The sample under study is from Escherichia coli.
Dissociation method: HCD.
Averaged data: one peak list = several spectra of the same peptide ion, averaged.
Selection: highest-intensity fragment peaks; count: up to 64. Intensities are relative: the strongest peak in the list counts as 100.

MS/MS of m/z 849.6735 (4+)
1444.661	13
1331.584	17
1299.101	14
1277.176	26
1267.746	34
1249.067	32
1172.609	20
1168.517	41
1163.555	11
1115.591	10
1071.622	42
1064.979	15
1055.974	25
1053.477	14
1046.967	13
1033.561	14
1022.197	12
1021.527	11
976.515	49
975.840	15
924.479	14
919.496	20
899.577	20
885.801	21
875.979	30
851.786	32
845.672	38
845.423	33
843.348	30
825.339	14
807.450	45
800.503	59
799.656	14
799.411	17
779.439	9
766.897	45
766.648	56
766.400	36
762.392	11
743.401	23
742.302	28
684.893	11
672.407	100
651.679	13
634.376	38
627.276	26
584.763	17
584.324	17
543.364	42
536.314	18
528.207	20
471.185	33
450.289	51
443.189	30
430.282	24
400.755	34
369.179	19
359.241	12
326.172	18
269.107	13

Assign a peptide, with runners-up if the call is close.
MAMHGVDTPIDYLNSHGTSTPVGDVKELAAIR (confidence 99%)

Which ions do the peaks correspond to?
- 359.241: y3
- 430.282: y4
- 543.364: y5
- 672.407: y6
- 800.503: y7
- 400.755: y7^2
- 899.577: y8
- 450.289: y8^2
- 1071.622: y10
- 536.314: y10^2
- 1267.746: y12
- 634.376: y12^2
- 684.893: y13^2
- 807.450: y16^2
- 875.979: y17^2
- 584.324: y17^3
- 919.496: y18^2
- 976.515: y19^2
- 743.401: y21^3
- 1277.176: y24^2
- 851.786: y24^3
- 975.840: y28^3
- 1021.527: y29^3
- 766.400: y29^4
- 471.185: b4
- 528.207: b5
- 627.276: b6
- 742.302: b7
- 843.348: b8
- 1168.517: b11
- 584.763: b11^2
- 1331.584: b12
- 1444.661: b13
- 1064.979: b20^2
- 1249.067: b24^2
- 825.339: b8-H2O
- 1055.974: b20-H2O^2
- 443.189: a4
- 845.423: prec-NH3^4
- 269.107: internal MH
- 326.172: internal PID
- 369.179: internal PVGD
- 766.648: y29^4+i
- 766.897: y29^4+2i
- 845.672: prec-NH3^4+i